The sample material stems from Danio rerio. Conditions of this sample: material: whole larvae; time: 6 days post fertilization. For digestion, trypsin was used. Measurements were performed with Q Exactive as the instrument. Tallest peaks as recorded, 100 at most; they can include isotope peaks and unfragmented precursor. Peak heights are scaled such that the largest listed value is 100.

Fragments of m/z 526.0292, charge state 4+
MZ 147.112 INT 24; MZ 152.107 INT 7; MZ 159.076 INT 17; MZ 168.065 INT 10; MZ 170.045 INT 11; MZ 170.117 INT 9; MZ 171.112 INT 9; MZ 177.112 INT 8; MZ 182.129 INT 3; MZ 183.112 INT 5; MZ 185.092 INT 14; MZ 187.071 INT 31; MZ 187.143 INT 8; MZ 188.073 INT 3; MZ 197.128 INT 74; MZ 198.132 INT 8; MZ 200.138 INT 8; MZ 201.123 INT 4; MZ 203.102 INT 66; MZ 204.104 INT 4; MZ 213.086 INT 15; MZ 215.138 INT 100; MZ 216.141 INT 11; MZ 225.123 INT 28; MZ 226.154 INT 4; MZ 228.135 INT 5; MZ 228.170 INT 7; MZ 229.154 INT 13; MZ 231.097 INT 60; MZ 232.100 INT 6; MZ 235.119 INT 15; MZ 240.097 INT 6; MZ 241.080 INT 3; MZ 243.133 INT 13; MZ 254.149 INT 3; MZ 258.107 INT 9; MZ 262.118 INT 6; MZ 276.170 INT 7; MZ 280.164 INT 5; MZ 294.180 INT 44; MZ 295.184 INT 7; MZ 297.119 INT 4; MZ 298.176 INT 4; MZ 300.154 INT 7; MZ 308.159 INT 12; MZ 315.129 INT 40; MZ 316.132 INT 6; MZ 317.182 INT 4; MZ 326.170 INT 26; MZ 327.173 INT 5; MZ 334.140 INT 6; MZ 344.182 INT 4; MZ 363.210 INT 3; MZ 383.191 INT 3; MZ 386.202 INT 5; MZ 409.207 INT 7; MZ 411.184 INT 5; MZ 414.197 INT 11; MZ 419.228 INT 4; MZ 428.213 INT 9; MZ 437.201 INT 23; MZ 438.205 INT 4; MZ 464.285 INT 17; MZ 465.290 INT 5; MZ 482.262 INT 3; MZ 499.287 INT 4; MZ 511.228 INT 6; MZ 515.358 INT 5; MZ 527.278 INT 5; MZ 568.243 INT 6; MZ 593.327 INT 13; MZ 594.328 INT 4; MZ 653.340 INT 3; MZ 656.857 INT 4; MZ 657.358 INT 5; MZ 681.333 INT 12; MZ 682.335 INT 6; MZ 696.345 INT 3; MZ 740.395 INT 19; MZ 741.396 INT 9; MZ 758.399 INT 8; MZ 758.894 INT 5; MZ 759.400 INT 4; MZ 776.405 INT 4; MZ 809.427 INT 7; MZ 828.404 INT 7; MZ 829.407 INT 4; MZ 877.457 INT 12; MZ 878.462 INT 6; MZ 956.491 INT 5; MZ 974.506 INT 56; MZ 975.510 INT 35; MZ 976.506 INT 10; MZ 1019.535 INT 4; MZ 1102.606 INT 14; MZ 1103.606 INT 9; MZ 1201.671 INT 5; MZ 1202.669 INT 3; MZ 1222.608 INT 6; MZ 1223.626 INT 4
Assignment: ELTELGEQVKPHFEGIFK
Chance of being right: 0.99
Modifications: none | Molecular formula: C97H149N23O29 | Calculated monoisotopic mass: 2100.0892 Da | Error: -0.7 ppm | Explained intensity: 51% | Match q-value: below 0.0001 | From protein: Apolipoprotein A-Ib (apoa1b, A0A0R4IKF0) | Location: 231-248 | Organism: Danio rerio | Observed mass: 2100.088 Da
Peak identities: 147.112 (y1), 215.138 (a2), 216.141 (a2 isotope), 225.123 (b2-H2O), 243.133 (b2), 276.170 (y2-H2O), 294.180 (y2), 295.184 (y2 isotope), 297.119 (GEQ-H2O internal), 300.154 (ELG internal), 315.129 (GEQ internal), 316.132 (GEQ internal isotope), 326.170 (b3-H2O), 327.173 (b3-H2O isotope), 334.140 (FEG internal), 344.182 (b3), 363.210 (KPH internal), 414.197 (GEQV internal), 428.213 (LGEQ internal), 464.285 (y4), 465.290 (y4 isotope), 511.228 (PHFE internal), 593.327 (y5), 594.328 (y5 isotope), 656.857 (y11-NH3++), 657.358 (y11-NH3++ isotope), 681.333 (PHFEGI internal), 682.335 (PHFEGI internal isotope), 740.395 (y6), 741.396 (y6 isotope), 758.399 (y13++), 758.894 (y13++ isotope), 759.400 (y13++ 2nd isotope), 877.457 (y7), 878.462 (y7 isotope), 956.491 (y8-H2O), 974.506 (y8), 975.510 (y8 isotope), 976.506 (y8 2nd isotope), 1102.606 (y9), 1103.606 (y9 isotope), 1201.671 (y10), 1202.669 (y10 isotope)